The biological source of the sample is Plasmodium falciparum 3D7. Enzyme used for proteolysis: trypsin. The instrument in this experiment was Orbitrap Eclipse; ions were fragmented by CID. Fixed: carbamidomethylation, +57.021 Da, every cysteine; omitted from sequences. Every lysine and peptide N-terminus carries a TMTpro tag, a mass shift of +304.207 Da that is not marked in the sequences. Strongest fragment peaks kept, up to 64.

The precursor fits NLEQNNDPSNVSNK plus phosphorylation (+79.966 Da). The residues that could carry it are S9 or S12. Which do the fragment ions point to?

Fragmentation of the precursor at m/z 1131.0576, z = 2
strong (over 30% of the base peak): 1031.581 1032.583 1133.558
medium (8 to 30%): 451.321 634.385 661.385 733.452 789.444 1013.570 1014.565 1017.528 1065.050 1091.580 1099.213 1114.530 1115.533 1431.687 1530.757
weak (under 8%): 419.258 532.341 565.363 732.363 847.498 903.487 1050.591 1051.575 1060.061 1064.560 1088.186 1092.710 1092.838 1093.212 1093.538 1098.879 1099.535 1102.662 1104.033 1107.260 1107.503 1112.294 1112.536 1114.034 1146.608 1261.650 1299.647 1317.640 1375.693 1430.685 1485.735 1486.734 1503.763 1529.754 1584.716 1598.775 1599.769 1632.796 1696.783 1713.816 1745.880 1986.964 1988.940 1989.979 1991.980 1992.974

Fits S12, not S9: y3 at 732.363, b10 at 1430.685 and b11 at 1529.754. The site is S12, and the peptide is written NLEQNNDPSNVS[+79.9663]NK.

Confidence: 0.99
Identified fragments: y1 451.321, y2 565.363, y3 732.363, b1 419.258, b2 532.341, b3 661.385, b4 789.444, b5 903.487, b6 1017.528, b10 1430.685, b11 1529.754, y3-H3PO4 634.385, y4-H3PO4 733.452, y5-H3PO4 847.498, y7-H3PO4 1031.581, y7-NH3 1112.536, y8-H3PO4 1146.608, b7-NH3 1115.533, b12-H3PO4 1598.775, y7-H3PO4 iso1 1032.583